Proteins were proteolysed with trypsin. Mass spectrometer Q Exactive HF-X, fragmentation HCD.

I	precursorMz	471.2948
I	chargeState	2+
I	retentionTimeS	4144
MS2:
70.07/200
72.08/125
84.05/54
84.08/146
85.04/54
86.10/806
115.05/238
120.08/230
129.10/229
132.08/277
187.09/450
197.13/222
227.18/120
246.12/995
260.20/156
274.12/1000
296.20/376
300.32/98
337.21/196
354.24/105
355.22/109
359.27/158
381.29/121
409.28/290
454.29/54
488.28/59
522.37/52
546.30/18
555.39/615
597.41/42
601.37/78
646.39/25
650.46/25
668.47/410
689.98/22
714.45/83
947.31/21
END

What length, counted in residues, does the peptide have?
It contains 8 residues.

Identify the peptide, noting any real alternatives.
SWLPVVIK (95%)

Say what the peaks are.
274.12 → b2+
246.12 → a2+
86.10 → Imm-L/I
555.39 → y5+
668.47 → y6+
296.20 → internal PVV
409.28 → internal LPVV
129.10 → y1-H2O+
197.13 → internal PV
70.07 → Imm-P
359.27 → y3+
260.20 → y2+
84.08 → Imm-K-NH3
72.08 → Imm-V

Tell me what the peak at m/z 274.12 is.
mz=274.12; ion=b2+; description=the first 2 residues (SW), charge 1+

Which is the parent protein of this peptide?
T-cell leukemia/lymphoma protein 1A (Tcl1a, P56280), residues 33 to 40 (shared; other genes: 1).

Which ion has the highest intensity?
m/z 274.12 is identified as b2+, representing the first 2 residues (SW), charge 1+.

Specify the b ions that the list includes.
b2.